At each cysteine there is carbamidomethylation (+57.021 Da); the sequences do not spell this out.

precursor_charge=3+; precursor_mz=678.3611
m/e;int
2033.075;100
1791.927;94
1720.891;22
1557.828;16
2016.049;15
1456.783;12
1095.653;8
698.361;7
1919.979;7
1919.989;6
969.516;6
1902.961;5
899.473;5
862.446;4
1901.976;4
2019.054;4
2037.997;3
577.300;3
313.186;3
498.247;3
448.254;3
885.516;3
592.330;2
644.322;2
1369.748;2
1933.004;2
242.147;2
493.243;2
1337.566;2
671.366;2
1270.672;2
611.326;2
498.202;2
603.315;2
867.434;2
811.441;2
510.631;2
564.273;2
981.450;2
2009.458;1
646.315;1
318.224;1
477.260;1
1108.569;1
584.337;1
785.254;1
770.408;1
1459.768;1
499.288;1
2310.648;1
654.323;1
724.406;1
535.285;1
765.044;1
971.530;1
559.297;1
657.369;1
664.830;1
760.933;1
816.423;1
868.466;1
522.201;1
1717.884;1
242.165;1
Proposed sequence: LQAYTSVSK[hydroxyisobutyryl]ASLSLADHR (90%)
Modifications: hydroxyisobutyrylation on K9 | Chemical formula: C88H145N25O30 | Theoretical neutral mass: 2032.0589 Da | Precursor error: +1.3 ppm | Matched intensity: 76% | Bonds covered: 13 of 17 | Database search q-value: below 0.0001 | Species: Mus musculus | Neutral mass: 2032.061 Da
Peaks accounted for: 242.147 (b(2)), 313.186 (b(3)), 498.247 (y(4)), 559.297 (b(5)-H2O), 577.300 (b(5)), 592.330 (y(10)(2+)), 603.315 (b(11)-NH3(2+)), 611.326 (y(5)), 646.315 (b(6)-H2O), 698.361 (y(6)), 770.408 (y(14)-H2O(2+)), 811.441 (y(7)), 969.516 (y(9)), 1270.672 (y(11)), 1369.748 (y(12)), 1456.783 (y(13)), 1557.828 (y(14)), 1720.891 (y(15)), 1791.927 (y(16)), 1901.976 (y(17)-H2O), 1902.961 (y(17)-NH3), 1919.979 (y(17)), 2033.075 (parent)

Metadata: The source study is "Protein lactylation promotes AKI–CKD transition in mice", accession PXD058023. The specimen is from Mus musculus. The sample: material: kidney. Peptides were produced with trypsin as the protease. The spectra were recorded on timsTOF Pro. Peaks come from MaxQuant's processed lists, in which most multiply charged fragments are given as 1+.